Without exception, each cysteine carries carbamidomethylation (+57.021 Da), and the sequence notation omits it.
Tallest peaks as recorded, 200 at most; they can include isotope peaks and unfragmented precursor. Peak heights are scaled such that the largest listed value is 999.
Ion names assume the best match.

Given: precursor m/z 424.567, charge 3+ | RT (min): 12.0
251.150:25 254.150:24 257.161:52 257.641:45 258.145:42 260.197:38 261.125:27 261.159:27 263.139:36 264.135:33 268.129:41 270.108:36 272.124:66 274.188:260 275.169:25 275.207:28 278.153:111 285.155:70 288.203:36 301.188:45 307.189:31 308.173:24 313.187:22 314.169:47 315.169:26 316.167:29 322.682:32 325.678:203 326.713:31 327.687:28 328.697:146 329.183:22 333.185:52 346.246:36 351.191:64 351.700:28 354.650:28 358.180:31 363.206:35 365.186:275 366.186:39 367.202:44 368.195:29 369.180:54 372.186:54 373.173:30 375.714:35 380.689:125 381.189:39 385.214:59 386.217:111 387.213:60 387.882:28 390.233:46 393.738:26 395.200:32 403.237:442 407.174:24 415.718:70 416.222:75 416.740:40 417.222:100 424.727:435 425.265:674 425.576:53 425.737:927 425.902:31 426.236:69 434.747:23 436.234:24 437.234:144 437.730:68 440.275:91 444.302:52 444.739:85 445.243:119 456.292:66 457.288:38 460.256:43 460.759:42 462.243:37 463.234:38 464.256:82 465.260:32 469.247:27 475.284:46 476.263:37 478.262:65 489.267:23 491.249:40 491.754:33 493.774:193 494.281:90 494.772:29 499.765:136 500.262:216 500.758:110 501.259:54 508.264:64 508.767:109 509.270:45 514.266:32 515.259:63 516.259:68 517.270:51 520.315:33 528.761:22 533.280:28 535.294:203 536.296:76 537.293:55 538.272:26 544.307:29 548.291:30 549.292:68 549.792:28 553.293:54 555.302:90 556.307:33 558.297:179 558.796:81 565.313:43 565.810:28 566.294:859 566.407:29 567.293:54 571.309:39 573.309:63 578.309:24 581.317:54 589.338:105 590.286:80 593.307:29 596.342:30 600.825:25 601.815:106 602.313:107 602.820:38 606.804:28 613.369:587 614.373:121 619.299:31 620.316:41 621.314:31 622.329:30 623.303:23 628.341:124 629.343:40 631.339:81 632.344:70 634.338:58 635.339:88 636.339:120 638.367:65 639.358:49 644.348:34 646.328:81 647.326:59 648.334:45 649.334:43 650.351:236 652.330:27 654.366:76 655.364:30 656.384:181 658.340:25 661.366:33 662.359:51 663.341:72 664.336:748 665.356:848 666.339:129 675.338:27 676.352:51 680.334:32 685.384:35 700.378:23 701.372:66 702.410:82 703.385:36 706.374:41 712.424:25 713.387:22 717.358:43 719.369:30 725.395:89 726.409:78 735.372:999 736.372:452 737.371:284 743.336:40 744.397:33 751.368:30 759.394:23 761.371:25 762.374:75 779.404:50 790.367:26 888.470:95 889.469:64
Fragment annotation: 440.275 [y3 +HKR], 555.302 [y4 +D], 278.153 [y4^2], 654.366 [y5 +V], 327.687 [y5^2], 363.206 [y6^2 +A], 888.470 [y7 +Y], 444.739 [y7^2], 508.767 [y8^2 +Q], 565.313 [y9^2 +I], 600.825 [y10^2 +A], 549.292 [b10^2], 537.293 [y4-18], 538.272 [y4-17], 499.765 [y8-18^2], 500.262 [y8-17^2], 367.202 [b4-17], 509.270 [y8^2 iso1], 549.792 [b10^2 iso1], 556.307 [y4 iso1], 565.810 [y9^2 iso1], 655.364 [y5 iso1], 889.469 [y7 iso1]
Best candidate: AAIQYAVDHKR, probability 90%
Modified residues: none
Theoretical neutral mass: 1270.6782 Da
Matched intensity: 8%
Cleavages seen: 9 of 10
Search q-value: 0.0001
Measured neutral mass: 1270.679 Da
Residues whose order the peaks leave open: H9-K10

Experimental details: Source species: Myxococcus xanthus. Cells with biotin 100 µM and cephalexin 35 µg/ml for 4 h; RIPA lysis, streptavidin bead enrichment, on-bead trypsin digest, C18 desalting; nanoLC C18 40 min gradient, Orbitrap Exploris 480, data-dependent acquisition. Sample details: material: cells; treatment: biotin 100 µM and cephalexin 35 µg/ml; time: 4 h; medium: 1% CTT liquid medium; extract: streptavidin enrichment of biotinylated proteins, on-bead tryptic digest. Protease for the digest: trypsin. The peptide ions were fragmented by HCD; the mass spectrometer was Orbitrap Exploris 480.